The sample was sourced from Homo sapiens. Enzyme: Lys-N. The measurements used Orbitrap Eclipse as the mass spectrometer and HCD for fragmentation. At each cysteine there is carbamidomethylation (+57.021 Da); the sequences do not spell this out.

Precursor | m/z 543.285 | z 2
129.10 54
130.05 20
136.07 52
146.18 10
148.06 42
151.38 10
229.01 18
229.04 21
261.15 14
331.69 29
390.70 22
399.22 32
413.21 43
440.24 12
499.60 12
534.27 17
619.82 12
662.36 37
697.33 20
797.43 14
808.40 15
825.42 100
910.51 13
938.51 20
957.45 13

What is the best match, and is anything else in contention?
KPVHAEYLE
Match probability: 99%

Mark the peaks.
- y1, 148.06
- y2, 261.15
- b6, 662.36
- b6 2+, 331.69
- b7, 825.42
- b7 2+, 413.21
- b8, 938.51
- y1-H2O, 130.05
- b7-NH3, 808.40
- a7, 797.43
- a8, 910.51
- int PVHAE, 534.27
- int PVHAEY, 697.33
- Y immonium, 136.07

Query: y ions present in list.
y1 and y2.

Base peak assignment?
m/z 825.42 is assigned as b7, that is, the first 7 residues (KPVHAEY), charge 1+.

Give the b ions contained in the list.
b6, b7 and b8.

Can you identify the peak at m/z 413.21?
m/z: 413.21 | Ion: b7 2+ | Description: the first 7 residues (KPVHAEY), charge 2+